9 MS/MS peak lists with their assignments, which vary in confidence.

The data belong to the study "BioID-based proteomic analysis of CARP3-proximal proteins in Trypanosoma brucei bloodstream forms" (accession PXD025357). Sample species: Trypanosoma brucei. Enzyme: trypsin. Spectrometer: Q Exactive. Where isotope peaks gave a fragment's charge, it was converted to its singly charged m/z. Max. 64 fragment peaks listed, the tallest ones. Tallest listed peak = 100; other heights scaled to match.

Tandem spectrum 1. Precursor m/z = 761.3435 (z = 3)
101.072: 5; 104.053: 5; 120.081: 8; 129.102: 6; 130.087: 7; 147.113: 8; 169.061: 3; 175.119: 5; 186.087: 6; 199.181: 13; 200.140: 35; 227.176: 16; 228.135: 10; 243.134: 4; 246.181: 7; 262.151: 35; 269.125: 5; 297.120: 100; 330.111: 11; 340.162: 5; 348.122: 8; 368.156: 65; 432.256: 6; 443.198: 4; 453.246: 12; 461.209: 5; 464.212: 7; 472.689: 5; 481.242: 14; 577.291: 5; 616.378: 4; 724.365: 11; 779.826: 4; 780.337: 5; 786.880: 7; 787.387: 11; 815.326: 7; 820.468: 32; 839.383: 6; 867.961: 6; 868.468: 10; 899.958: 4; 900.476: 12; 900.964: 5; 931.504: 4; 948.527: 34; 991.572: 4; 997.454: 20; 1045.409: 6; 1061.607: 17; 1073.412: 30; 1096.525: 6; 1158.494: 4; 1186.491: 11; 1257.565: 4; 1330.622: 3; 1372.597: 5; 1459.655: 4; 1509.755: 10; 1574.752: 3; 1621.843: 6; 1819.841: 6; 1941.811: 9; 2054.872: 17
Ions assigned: 120.081 [F immonium]; 175.119 [y1+]; 200.140 [a2+]; 228.135 [b2+]; 262.151 [y2+]; 464.212 [y4+]; 577.291 [y5+]; 724.365 [y6+]; 815.326 [b7+]; 839.383 [y7+]; 997.454 [y9+]; 1045.409 [a9+]; 1073.412 [b9+]; 1096.525 [y10+]; 1158.494 [a10+]; 1186.491 [b10+]; 1372.597 [b12+]; 1941.811 [y17+]; 2054.872 [y18+]
Match: NILGYTDEELVSADFISDSR with a calcium ion in place of two protons (+37.947 Da); the site is not settled
ID confidence: 90%

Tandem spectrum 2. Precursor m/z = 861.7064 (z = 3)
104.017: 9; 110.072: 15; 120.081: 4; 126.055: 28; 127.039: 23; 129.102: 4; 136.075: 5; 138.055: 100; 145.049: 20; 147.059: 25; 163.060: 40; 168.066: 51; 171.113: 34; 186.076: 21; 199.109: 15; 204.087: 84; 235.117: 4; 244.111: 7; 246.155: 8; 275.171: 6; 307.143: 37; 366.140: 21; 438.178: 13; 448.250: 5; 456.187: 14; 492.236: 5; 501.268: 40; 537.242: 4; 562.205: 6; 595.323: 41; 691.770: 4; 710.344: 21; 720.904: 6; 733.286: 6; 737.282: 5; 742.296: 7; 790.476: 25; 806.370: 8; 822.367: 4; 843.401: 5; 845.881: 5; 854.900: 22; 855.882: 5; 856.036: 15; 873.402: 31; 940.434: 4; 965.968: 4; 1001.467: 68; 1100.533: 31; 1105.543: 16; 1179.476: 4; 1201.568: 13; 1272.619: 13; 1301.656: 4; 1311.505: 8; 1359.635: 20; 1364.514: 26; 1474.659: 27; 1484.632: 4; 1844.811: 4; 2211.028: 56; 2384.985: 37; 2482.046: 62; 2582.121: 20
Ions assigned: none
Match: none found

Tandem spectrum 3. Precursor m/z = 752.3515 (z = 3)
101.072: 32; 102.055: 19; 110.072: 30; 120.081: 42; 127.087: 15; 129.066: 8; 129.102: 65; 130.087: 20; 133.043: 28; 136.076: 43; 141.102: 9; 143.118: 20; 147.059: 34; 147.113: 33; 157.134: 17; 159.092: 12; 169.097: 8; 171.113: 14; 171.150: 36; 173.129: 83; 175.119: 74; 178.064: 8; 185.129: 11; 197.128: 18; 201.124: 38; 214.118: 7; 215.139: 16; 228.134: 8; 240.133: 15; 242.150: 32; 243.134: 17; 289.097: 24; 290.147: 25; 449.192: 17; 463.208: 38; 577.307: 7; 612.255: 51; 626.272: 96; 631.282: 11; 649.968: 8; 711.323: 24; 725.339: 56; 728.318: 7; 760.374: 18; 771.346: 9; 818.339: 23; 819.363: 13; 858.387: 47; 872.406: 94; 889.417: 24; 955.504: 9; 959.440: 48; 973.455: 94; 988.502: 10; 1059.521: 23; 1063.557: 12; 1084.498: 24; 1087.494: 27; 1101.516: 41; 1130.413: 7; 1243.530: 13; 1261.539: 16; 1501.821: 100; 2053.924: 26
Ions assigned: none
Match: no peptide assigned

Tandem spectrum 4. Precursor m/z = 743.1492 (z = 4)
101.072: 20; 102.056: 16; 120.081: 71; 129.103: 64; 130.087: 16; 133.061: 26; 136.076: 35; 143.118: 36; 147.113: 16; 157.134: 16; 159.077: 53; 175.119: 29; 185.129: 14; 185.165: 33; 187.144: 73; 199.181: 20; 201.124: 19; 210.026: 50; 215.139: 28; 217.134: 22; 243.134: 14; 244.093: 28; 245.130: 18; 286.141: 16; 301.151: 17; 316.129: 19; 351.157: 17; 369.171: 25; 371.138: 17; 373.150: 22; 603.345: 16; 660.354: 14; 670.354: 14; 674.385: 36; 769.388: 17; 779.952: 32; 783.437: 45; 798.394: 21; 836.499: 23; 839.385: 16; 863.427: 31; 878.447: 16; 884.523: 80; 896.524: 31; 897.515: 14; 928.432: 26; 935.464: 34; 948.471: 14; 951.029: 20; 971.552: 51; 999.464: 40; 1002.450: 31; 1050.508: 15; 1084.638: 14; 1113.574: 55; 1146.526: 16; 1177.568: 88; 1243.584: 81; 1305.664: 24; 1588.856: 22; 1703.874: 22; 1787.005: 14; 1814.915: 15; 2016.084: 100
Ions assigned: 101.072 [Q immonium]; 102.056 [E immonium]; 143.118 [a2+]; 175.119 [y1+]; 244.093 [internal GGE]; 286.141 [b3+]; 670.354 [b7+]; 674.385 [y6+]; 783.437 [b8+]; 878.447 [y8+]; 896.524 [b9+]; 1113.574 [y10-CH4SO+]; 1177.568 [y10+]; 1305.664 [y11+]; 1588.856 [y14+]; 1703.874 [y15+]; 1814.915 [y16-NH3+]
Match: GIDKQGALLLEQDGIIKPW[Oxidation]M[Oxidation]GGEISLR
ID confidence: 35%

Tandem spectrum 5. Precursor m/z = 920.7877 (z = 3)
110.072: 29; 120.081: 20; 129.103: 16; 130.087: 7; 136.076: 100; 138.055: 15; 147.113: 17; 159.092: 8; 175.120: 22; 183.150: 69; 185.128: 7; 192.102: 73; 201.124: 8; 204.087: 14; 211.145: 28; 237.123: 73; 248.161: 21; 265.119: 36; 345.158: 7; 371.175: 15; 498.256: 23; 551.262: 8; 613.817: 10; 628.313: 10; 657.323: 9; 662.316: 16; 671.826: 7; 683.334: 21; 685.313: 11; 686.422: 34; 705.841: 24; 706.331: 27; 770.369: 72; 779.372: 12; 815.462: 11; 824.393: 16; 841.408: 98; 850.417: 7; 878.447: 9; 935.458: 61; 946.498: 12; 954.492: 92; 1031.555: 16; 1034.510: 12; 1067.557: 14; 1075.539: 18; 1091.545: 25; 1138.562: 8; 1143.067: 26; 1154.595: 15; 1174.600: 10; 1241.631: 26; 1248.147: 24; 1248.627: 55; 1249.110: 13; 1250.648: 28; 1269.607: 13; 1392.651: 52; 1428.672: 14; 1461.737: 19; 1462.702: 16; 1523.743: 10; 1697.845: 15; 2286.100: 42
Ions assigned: 110.072 [H immonium]; 129.103 [y1-H2O+]; 130.087 [y1-NH3+]; 136.076 [Y immonium]; 147.113 [y1+]; 159.092 [W immonium]; 183.150 [internal PI-CO]; 185.128 [internal LA]; 201.124 [internal SI]; 211.145 [internal PI]; 237.123 [a2+]; 248.161 [y2+]; 265.119 [b2+]; 371.175 [internal PIC[Carbamidomethyl]]; 498.256 [y4+]; 683.334 [y6+]; 685.313 [internal PIC[Carbamidomethyl]QW]; 770.369 [y7+]; 824.393 [y8-NH3+]; 841.408 [y8+]; 954.492 [y9+]; 1067.557 [y10+]; 1143.067 [y20++]; 1154.595 [y11+]; 1241.631 [y12+]; 1248.147 [y22++]; 1461.737 [y14+]; 1697.845 [y16+]
Match: YTPIC[Carbamidomethyl]QWLHVGYSSILASNASYTK as its M+1 isotope
ID confidence: 95%

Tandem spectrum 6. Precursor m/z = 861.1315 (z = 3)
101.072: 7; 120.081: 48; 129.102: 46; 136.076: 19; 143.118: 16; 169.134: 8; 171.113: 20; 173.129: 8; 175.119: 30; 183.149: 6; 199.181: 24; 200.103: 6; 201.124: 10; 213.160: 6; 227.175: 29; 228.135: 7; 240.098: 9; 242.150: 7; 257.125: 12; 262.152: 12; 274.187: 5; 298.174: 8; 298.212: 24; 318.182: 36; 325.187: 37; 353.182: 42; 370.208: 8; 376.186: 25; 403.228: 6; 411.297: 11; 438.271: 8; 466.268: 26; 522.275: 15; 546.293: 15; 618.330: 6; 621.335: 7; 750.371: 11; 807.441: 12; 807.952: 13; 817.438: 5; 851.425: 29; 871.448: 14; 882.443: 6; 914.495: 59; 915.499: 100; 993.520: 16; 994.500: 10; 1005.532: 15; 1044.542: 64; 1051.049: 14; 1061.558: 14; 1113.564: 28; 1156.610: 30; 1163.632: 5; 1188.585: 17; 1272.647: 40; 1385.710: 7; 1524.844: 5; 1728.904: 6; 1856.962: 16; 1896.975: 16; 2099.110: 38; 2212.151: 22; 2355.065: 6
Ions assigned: 101.072 [a1+]; 175.119 [y1+]; 240.098 [b3-NH3+]; 242.150 [internal GAL]; 257.125 [b3+]; 298.212 [internal ALL]; 353.182 [b4-NH3+]; 370.208 [b4+]; 411.297 [internal ALLL]; 466.268 [b5-NH3+]; 807.441 [y14++]; 993.520 [y17++]; 1728.904 [y15+]; 1856.962 [y16+]; 2099.110 [y18+]; 2212.151 [y19+]
Match: QGALLLEQDGIIK[Carbamidomethyl]PWMGGEISLR
ID confidence: 25%
Runners-up: QGALLLEQDGIIKPWM[Carbamidomethyl]GGEISLR (15%)
The doubt is over which residue is modified.

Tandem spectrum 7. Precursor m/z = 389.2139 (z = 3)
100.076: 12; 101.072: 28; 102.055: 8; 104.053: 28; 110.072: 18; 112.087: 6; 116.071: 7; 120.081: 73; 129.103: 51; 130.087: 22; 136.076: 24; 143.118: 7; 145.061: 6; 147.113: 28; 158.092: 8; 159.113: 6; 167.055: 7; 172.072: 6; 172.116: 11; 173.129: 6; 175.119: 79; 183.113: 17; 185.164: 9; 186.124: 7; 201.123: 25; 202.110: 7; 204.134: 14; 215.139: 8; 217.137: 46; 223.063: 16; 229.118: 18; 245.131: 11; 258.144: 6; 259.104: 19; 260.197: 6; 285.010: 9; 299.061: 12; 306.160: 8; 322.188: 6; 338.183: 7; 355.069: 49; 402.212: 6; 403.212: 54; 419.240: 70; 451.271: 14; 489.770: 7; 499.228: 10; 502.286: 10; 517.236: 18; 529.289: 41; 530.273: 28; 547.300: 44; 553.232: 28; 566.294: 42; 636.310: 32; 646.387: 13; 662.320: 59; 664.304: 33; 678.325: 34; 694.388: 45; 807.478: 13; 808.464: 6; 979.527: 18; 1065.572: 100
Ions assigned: 112.087 [R-NH3 immonium]; 136.076 [Y immonium]; 158.092 [y1-NH3+]; 159.113 [a2+]; 175.119 [y1+]; 338.183 [y2+]; 451.271 [y3+]; 566.294 [y4+]; 694.388 [y5+]; 807.478 [y6+]; 979.527 [y8+]
Match: VSGN[Deamidated]LKDIYR
ID confidence: 65%
Runners-up: VSGNLKDIYR as its M+1 isotope (25%)
The 1 Da shift has two readings: isotope or deamidation.

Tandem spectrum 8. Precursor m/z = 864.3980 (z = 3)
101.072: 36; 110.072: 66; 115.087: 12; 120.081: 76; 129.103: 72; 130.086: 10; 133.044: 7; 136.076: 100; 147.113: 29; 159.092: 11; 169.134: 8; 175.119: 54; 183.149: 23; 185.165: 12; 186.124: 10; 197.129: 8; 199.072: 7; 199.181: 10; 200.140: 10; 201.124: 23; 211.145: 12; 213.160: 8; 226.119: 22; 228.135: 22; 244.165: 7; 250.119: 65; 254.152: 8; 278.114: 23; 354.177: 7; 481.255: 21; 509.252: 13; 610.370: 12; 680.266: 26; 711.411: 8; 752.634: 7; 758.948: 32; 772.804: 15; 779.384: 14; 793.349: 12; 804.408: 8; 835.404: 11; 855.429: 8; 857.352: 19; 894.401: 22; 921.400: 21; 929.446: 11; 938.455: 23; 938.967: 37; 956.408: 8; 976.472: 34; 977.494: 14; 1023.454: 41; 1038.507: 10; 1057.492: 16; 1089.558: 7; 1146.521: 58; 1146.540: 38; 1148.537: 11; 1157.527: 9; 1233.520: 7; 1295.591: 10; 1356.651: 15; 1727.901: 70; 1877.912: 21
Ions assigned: 101.072 [Q immonium]; 110.072 [H immonium]; 120.081 [F immonium]; 133.044 [C(cam) immonium]; 136.076 [Y immonium]; 175.119 [y1+]; 250.119 [a2+]; 278.114 [b2+]; 354.177 [internal PQQ]; 680.266 [y5+]; 793.349 [y6+]; 921.400 [y7+]; 1146.521 [y9+]; 1233.520 [b10+]; 1356.651 [y11+]
Match: NYVEDNFHDVPLPQQLSEEC[Carbamidomethyl]R as its M+2 isotope
ID confidence: 90%

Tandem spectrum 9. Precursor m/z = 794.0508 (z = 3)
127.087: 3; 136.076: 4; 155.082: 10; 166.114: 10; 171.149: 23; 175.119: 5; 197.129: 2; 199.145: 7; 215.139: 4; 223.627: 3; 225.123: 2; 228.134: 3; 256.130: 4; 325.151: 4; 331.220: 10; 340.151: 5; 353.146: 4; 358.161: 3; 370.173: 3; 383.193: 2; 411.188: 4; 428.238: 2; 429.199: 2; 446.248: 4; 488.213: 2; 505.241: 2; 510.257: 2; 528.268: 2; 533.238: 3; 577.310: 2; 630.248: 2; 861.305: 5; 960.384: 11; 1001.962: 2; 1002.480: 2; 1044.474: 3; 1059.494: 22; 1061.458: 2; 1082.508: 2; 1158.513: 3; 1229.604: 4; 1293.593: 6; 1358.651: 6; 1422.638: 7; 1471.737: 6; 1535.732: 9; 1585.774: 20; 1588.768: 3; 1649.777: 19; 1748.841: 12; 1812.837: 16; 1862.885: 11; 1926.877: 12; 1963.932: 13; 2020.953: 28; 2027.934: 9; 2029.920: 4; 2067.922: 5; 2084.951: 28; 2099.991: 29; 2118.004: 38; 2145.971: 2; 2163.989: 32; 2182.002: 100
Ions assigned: none
Match: no peptide assigned